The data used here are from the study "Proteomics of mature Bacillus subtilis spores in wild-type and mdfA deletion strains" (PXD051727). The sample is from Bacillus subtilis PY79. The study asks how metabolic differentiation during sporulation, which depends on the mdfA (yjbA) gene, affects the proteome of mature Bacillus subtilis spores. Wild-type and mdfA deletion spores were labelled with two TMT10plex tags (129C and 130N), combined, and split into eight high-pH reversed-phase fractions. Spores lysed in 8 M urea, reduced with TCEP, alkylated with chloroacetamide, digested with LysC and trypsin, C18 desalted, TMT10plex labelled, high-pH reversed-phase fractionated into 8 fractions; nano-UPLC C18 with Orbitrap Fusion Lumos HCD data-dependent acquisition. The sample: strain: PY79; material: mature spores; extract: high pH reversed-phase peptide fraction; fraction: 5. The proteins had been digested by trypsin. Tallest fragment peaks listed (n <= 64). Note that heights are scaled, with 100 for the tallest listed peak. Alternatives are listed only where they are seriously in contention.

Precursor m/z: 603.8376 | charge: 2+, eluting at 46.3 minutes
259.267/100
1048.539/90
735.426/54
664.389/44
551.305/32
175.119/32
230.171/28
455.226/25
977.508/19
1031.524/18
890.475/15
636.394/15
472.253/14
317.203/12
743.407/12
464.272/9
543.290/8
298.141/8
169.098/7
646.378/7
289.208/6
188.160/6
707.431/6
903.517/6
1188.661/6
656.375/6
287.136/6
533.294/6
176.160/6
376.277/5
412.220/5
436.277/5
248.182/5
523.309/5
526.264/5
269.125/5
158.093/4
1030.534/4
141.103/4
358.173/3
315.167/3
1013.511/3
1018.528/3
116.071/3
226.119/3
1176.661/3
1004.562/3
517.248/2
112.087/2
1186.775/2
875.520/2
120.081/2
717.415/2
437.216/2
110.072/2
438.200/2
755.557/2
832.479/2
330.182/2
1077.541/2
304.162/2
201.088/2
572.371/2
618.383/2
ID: [+229.1629]-SFSLAPAER
Estimated confidence: 50%
Next best: [+229.1629]-SFSIAPAER, 50%
These differ only by I and L, which have the same mass.
Fragment ions (top candidate):
735.426: b5
664.389: b4
551.305: b3
175.119: y1
230.171: cleaved tag
455.226: y4-NH3
890.475: y8
636.394: a4
472.253: y4
317.203: b1
743.407: y7
464.272: b2
543.290: y5
298.141: int PAE
169.098: int AP
646.378: b4-H2O
289.208: a1
707.431: a5
903.517: b7
656.375: y6
287.136: y2-NH3
533.294: b3-H2O
436.277: a2
523.309: a3
526.264: y5-NH3
158.093: y1-NH3
141.103: int AP-CO
358.173: y3-NH3
112.087: imm(R-NH3)
875.520: a7
120.081: imm(F)
717.415: b5-H2O
832.479: b6
304.162: y2
201.088: int AE